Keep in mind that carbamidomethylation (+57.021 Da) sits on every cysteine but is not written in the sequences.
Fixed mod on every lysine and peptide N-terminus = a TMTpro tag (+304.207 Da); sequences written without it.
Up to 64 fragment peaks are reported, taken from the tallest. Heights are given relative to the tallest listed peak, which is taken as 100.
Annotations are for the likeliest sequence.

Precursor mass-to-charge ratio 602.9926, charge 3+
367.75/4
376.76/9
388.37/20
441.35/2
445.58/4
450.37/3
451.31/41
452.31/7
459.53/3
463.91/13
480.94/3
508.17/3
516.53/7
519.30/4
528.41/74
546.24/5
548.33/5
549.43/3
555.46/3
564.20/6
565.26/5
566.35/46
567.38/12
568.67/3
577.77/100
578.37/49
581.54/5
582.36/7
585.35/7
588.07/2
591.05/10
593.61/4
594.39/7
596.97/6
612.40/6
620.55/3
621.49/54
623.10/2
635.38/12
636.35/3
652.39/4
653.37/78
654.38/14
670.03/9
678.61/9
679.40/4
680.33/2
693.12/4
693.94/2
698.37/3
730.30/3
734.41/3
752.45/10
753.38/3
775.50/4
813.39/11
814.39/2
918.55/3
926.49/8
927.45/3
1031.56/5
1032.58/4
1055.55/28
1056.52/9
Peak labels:
451.31	y1
566.35	y2
653.37	y3
752.45	y4
376.76	y4 2+
441.35	y5 2+
555.46	y7 2+
698.37	b3
813.39	b4
926.49	b5
463.91	b5 2+
1055.55	b6
528.41	b6 2+
577.77	b7 2+
621.49	b8 2+
548.33	y2-H2O
635.38	y3-H2O
734.41	y4-H2O
670.03	b9-H2O 2+
678.61	y9-H2O 2+ or b9 2+
452.31	y1 iso1
567.38	y2 iso1
654.38	y3 iso1
753.38	y4 iso1
814.39	b4 iso1
927.45	b5 iso1
1056.52	b6 iso1
Peptide: EYTDLEVSDK
Match probability: 0.99
Modifications: only the fixed ones
Formula: C67[13C]14H129N13[15N]4O28
Calculated mass: 1805.9544 Da
Precursor mass error: +0.9 ppm
Explained intensity: 72%
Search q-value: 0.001

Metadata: The sample derives from Rattus norvegicus. The sample: strain: Sprague Dawley; material: supraoptic nucleus (neuronal cell bodies); group: treatments mixed within TMT plex: control and 48 h water deprivation; fraction: 13. The peptides come from proteins digested with trypsin. Spectra from Orbitrap Fusion Lumos, fragmentation method CID. MS2 resolution: low (0.5 m/z tolerance).